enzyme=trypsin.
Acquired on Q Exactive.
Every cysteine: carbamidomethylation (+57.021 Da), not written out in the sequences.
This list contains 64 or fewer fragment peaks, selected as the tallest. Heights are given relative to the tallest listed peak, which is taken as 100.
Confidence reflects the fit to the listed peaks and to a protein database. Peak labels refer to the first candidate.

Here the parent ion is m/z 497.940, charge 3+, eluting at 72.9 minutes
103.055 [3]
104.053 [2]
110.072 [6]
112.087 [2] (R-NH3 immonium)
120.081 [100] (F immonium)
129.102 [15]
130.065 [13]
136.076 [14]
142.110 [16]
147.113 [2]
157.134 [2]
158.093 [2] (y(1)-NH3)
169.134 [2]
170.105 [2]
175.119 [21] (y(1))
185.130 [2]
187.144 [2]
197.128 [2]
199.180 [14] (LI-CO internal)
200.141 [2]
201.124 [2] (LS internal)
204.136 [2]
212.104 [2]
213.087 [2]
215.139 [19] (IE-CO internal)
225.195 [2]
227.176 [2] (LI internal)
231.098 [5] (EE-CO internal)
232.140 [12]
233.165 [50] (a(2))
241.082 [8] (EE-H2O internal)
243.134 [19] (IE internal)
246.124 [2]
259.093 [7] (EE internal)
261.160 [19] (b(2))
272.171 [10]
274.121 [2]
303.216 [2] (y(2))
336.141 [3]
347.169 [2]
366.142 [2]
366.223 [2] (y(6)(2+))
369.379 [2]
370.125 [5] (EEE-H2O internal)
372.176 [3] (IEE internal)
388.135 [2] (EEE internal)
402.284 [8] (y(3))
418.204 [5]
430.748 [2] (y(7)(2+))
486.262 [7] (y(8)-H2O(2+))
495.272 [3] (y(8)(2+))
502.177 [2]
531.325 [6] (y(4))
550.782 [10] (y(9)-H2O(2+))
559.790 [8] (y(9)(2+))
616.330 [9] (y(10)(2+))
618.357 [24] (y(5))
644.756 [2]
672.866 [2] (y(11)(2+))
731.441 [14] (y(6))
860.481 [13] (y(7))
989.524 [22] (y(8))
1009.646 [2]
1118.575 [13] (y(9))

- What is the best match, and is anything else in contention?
  1. FLIEEELSEVKR (0.99)

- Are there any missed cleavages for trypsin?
  The number of missed sites is 1: after K11.